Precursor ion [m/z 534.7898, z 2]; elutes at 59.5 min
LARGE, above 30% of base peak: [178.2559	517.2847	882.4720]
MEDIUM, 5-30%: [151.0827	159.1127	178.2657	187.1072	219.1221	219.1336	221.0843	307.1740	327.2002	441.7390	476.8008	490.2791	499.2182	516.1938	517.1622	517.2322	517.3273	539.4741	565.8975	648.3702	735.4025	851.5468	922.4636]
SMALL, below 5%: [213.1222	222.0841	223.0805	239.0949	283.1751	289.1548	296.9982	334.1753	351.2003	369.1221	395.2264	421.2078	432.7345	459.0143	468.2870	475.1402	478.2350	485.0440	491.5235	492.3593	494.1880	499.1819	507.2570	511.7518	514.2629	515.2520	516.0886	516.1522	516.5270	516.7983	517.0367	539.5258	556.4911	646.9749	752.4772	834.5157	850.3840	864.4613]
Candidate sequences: {"SVFSPSFGLK": 0.90}
PTMs: none | Chemical formula: C51H77N11O14 | Intensity explained: 39% | Backbone bonds with an ion: 4 of 9 | Protein's organism: Homo sapiens | Precursor neutral mass: 1067.565 Da
Fragment annotation: 159.1127 [a2]; 187.1072 [b2]; 334.1753 [b3]; 421.2078 [b4]; 432.7345 [y8-H2O++]; 441.7390 [y8++]; 648.3702 [y6]; 735.4025 [y7]; 864.4613 [y8-H2O]; 882.4720 [y8]; 922.4636 [b9]

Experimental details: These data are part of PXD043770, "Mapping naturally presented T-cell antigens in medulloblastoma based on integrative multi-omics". Sample from Homo sapiens. Sample conditions: material: brain tumor tissue; clinical group: medulloblastoma; extract: HLA class I immunoprecipitation (W6/32). Note that the peptides were measured with no protease digestion. The instrument in this experiment was Orbitrap Fusion Lumos; ions were fragmented by CID.